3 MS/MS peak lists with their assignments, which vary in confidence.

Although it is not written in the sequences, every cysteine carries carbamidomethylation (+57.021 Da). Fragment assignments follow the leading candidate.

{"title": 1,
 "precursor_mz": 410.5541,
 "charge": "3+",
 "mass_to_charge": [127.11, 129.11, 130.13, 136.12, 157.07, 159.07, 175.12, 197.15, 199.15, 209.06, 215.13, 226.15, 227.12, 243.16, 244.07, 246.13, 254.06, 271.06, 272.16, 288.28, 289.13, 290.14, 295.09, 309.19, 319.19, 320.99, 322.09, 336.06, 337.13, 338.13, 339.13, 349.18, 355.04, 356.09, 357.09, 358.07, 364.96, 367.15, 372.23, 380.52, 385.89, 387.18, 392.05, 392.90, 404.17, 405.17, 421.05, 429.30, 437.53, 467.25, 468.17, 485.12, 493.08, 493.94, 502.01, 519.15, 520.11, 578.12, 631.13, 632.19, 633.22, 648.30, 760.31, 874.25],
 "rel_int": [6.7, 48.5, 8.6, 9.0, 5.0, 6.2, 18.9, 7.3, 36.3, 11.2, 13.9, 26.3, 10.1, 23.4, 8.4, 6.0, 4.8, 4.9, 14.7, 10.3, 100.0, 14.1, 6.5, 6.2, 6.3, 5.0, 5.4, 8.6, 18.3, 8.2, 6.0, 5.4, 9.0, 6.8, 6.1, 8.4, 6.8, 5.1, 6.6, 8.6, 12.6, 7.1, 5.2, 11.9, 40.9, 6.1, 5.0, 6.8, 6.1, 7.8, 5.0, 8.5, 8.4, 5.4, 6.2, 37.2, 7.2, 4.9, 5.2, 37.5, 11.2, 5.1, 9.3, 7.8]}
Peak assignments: 157.07 = y(1)-H2O, 175.12 = y(1), 199.15 = a(2), 209.06 = b(2)-H2O, 271.06 = y(2)-H2O, 272.16 = y(2)-NH3, 289.13 = y(2), 380.52 = y(6) 2+, 404.17 = y(3), 405.17 = y(3) isotope, 519.15 = y(4), 520.11 = y(4) isotope, 632.19 = y(5), 633.22 = y(5) isotope, 760.31 = y(6)
Proposed peptide: ILENKIDN[+0.9840]NR [0.80]; else ILENKIDNN[+0.9840]R [0.15]
The peaks do not settle the modification site.

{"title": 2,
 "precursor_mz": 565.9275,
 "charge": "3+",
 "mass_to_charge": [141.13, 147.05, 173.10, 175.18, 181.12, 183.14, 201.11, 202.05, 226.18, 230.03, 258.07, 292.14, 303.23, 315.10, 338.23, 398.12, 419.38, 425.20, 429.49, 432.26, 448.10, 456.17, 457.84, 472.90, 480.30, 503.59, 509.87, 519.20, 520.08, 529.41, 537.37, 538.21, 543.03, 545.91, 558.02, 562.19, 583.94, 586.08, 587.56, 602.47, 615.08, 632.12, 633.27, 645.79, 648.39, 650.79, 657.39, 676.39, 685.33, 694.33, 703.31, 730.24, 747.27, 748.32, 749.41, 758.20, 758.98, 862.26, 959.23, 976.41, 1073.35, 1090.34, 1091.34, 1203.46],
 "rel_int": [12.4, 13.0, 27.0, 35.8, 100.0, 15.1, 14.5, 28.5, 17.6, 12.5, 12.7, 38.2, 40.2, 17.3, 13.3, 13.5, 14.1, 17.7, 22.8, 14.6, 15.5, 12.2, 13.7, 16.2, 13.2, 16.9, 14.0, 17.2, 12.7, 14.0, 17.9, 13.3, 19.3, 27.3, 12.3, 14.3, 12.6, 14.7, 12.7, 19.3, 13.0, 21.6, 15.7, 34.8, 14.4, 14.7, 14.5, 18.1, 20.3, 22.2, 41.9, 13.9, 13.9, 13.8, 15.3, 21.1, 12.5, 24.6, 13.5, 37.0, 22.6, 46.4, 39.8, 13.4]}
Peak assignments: 175.18 = y(1), 292.14 = b(2), 303.23 = y(2), 519.20 = y(4), 545.91 = y(9) 2+, 602.47 = y(10) 2+, 645.79 = y(11) 2+, 703.31 = y(12) 2+ or b(6)-NH3, 730.24 = y(6)-H2O, 862.26 = y(7), 976.41 = y(8), 1090.34 = y(9), 1091.34 = y(9) isotope, 1203.46 = y(10)
Proposed peptide: YQNSINNNDNTN[+0.9840]KR [0.95]
Modified residues: deamidation on N12; Matched intensity: 33%; Backbone bonds with an ion: 9 of 13; Order not fixed by the main ion series: Y1-Q2, N8-N10, T11-N12

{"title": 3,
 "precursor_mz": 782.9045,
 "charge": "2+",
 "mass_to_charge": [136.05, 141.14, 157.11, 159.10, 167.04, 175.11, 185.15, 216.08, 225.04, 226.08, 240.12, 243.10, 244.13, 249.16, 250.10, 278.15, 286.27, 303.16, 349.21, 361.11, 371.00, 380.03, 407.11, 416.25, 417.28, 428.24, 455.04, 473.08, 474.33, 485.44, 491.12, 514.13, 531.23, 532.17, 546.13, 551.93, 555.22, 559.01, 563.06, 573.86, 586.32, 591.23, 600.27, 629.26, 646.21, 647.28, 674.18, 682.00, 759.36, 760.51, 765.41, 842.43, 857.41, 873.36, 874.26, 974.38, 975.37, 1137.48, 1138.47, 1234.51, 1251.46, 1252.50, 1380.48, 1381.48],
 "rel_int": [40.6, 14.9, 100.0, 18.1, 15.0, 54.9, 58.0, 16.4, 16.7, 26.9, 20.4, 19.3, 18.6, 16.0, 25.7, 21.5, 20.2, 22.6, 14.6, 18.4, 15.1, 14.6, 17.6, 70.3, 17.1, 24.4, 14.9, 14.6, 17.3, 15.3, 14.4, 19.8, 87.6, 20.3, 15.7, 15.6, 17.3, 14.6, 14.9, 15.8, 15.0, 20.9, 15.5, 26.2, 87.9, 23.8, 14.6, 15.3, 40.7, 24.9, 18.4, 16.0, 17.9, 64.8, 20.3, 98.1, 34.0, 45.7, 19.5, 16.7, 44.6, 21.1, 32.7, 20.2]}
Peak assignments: 136.05 = Imm-Y, 157.11 = a(2), 167.04 = b(2)-H2O, 175.11 = y(1), 185.15 = b(2), 286.27 = a(3) or y(2)-NH3, 303.16 = y(2), 416.25 = y(3), 417.28 = y(3) isotope, 428.24 = b(4), 514.13 = y(4)-NH3, 531.23 = y(4), 532.17 = y(4) isotope, 563.06 = a(5), 591.23 = b(5), 629.26 = y(5)-NH3, 646.21 = y(5), 647.28 = y(5) isotope, 674.18 = b(6)-H2O, 759.36 = y(6), 760.51 = y(6) isotope, 873.36 = y(7), 874.26 = y(7) isotope, 974.38 = y(8), 975.37 = y(8) isotope, 1137.48 = y(9), 1138.47 = y(9) isotope, 1234.51 = y(10)-NH3 or a(11), 1251.46 = y(10), 1252.50 = y(10) isotope, 1380.48 = y(11), 1381.48 = y(11) isotope
Proposed peptide: ALENYTNIN[+0.9840]DIKR [0.99]
Modified residues: deamidation on N9; Matched intensity: 69%; Backbone bonds with an ion: 11 of 12; Order not fixed by the main ion series: A1-L2

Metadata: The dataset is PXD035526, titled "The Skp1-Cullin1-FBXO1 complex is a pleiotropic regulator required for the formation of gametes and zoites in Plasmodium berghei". In terms of species, the sample is from Plasmodium berghei anka. The fragment scans are low resolution (about ±0.5 m/z).